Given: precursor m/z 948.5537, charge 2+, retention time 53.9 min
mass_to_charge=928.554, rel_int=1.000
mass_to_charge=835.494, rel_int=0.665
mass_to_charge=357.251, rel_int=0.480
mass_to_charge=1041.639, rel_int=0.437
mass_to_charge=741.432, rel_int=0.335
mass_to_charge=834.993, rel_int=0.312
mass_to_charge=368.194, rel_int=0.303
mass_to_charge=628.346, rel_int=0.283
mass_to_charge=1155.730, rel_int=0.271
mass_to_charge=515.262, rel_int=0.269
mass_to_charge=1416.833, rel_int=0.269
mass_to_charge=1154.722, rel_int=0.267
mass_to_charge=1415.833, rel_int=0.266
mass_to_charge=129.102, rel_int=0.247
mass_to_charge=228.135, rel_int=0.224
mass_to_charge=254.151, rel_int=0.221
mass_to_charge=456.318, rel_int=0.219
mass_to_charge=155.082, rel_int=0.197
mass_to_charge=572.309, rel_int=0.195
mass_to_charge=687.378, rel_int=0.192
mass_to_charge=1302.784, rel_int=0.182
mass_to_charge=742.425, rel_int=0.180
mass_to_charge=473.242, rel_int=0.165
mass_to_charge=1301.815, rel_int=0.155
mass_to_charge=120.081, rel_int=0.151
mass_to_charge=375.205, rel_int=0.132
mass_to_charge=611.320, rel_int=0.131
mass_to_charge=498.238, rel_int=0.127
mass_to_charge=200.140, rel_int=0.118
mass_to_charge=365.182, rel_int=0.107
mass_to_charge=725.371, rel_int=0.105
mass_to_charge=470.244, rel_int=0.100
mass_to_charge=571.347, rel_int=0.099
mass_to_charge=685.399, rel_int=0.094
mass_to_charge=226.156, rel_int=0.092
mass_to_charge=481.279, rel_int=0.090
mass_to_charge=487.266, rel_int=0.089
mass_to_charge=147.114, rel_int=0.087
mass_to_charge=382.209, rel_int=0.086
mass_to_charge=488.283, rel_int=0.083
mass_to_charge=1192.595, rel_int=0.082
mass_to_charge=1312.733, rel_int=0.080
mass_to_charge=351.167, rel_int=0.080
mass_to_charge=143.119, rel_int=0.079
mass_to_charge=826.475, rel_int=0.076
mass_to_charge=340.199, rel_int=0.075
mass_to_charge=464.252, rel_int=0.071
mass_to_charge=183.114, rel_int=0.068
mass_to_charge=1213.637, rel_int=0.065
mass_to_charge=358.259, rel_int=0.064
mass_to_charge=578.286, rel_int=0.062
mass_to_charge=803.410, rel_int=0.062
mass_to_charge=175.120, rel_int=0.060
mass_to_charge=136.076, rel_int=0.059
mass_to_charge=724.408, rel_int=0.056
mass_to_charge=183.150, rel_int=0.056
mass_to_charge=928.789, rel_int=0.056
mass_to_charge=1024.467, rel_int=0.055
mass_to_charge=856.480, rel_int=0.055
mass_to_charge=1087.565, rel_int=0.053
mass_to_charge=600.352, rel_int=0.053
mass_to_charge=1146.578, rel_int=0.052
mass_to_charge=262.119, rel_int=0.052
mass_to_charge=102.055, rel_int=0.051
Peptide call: LNPGVNFIIPFIDVPIK
Probability: 98%
PTMs: none
Molecular formula: C93H146N20O22
Protein's organism: Methanococcus maripaludis
Peak labels:
- y1, 147.114
- y3, 357.251
- y4, 456.318
- y5, 571.347
- y8, 928.554
- y9, 1041.639
- y10, 1154.722
- y12, 1415.833
- y15(2+), 834.993
- b2, 228.135
- b4, 382.209
- b5, 481.279
- y1-H2O, 129.102
- y15-NH3(2+), 826.475
- b4-NH3, 365.182
- b5-NH3, 464.252
- b7-NH3, 725.371
- a2, 200.140
- internal PG, 155.082
- internal PGV, 254.151
- internal NF, 262.119
- internal NPGV, 368.194
- internal NFI, 375.205
- internal PFID, 473.242
- internal PGVNF, 515.262
- internal PFIDV, 572.309
- internal PGVNFI, 628.346
- immonium F, 120.081
- y10+i, 1155.730
- y12+i, 1416.833

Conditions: Organisms in this study: Nitratidesulfovibrio vulgaris str. Hildenborough and Methanococcus maripaludis S2. Conditions of this sample: treatment: monoculture; material: whole cells; medium: CCMA medium, anaerobic, 37 °C; time: stationary phase. Digestion: trypsin. The peptide ions were fragmented by HCD; the mass spectrometer was Orbitrap Exploris 480.